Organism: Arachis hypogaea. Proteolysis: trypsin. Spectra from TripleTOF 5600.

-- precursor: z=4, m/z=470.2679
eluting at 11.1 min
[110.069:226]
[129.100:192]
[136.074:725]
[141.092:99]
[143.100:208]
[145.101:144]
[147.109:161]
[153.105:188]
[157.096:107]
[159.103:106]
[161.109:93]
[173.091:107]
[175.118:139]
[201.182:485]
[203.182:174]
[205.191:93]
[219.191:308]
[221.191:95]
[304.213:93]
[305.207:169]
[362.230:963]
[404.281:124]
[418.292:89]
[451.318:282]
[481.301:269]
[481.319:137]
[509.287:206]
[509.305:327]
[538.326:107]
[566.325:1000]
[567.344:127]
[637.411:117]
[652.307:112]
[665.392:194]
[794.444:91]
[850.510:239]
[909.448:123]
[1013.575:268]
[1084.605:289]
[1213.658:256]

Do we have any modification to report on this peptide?
Yes, modified as follows: an iTRAQ 8-plex tag on the N-terminus and an iTRAQ 8-plex tag on K12.

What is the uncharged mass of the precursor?
M = (m/z − 1.00728) × 4 = 1877.042 Da.

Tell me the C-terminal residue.
Lysine, K.

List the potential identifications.
[iTRAQ8plex]-GFGVEAYGADRK[iTRAQ8plex]
Match confidence: firm
Other contenders: none

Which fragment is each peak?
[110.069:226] none
[129.100:192] none
[136.074:725] imm. Y
[141.092:99] none
[143.100:208] none
[145.101:144] none
[147.109:161] none
[153.105:188] none
[157.096:107] internal GV
[159.103:106] none
[161.109:93] none
[173.091:107] none
[175.118:139] none
[201.182:485] none
[203.182:174] none
[205.191:93] none
[219.191:308] none
[221.191:95] none
[304.213:93] y2++
[305.207:169] none
[362.230:963] b1
[404.281:124] none
[418.292:89] none
[451.318:282] y1
[481.301:269] a2
[481.319:137] none
[509.287:206] none
[509.305:327] b2
[538.326:107] a3
[566.325:1000] b3
[567.344:127] none
[637.411:117] none
[652.307:112] none
[665.392:194] b4
[794.444:91] b5
[850.510:239] y5
[909.448:123] none
[1013.575:268] y6
[1084.605:289] y7
[1213.658:256] y8

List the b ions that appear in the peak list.
b1, b2, b3, b4 and b5.

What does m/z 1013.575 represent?
m/z 1013.575 = y6; the last 6 residues (YGADRK), charge 1+.

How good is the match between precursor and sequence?
Against the calculated m/z of 470.2637, the error is +8.9 ppm.